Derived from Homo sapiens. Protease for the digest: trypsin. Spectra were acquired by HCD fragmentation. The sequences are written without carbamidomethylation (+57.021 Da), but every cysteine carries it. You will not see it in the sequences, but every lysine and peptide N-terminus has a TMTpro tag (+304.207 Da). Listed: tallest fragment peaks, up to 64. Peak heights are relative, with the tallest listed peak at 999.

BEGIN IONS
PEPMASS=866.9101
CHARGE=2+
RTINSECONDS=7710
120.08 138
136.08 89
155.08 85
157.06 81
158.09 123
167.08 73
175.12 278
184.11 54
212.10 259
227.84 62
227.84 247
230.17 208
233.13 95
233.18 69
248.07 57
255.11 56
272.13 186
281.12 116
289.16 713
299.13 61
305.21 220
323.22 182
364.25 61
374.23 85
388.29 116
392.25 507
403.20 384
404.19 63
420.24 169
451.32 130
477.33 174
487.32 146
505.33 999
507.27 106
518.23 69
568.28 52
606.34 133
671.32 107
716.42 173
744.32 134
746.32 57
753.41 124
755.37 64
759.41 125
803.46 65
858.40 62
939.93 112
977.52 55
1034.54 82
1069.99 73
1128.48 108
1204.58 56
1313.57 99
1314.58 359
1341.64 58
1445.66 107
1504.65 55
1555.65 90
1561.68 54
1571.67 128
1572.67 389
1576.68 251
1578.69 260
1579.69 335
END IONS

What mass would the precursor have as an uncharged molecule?
It comes to 1731.806 Da, via (m/z − 1.00728) × 2.

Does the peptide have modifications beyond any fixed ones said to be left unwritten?
None to report.

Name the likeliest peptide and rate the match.
1) DSVFLSCSEDNR, probability 0.99

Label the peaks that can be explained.
175.12 y1, 289.16 y2, 404.19 y3, 1313.57 y11, 420.24 b1, 507.27 b2, 606.34 b3, 753.41 b4, 158.09 y1-NH3, 272.13 y2-NH3, 392.25 a1, 120.08 F immonium, 305.21 whole tag

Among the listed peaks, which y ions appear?
y1, y2, y3 and y11.

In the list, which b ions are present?
b1, b2, b3 and b4.